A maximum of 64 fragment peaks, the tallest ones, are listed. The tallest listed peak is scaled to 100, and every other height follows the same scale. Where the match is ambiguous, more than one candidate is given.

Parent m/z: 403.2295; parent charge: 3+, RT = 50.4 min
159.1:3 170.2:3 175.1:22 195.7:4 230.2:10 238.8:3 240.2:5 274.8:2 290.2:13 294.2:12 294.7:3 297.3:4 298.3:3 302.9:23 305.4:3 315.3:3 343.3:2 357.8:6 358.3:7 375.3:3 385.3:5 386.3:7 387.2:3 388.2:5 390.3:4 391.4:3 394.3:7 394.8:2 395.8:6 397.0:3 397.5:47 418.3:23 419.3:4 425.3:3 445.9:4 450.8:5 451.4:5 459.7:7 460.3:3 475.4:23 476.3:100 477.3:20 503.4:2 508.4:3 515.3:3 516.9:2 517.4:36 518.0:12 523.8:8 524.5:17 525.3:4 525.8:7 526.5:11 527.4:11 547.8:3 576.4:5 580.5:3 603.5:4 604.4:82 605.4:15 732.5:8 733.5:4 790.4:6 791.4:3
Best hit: (+304.21)-LVSWEGGR - 45%
Labelled peaks: imm(W) = 159.1, y_1+ = 175.1, y_5++ = 302.9, a_1+ = 390.3, prec-H2O+++ = 397.5, b_1+ = 418.3, b_1+ isotope = 419.3, b_2+ or b_7++ = 517.4, a_3+ = 576.4, b_3+ = 604.4, b_3+ isotope = 605.4

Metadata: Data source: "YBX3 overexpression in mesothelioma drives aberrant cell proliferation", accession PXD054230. Species sampled: Homo sapiens. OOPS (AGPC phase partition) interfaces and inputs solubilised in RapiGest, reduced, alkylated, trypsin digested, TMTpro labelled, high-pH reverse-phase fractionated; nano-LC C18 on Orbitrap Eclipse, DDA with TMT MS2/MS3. Conditions of this sample: material: cultured cells; extract: OOPS interface (RNA-bound proteins); mixed conditions: mesothelioma patient-derived cell lines 7T, 8T, 13T and healthy primary control cells. Proteolysis: trypsin. Dissociation method: CID. Fragment masses are of low resolution, good to about 0.5 m/z.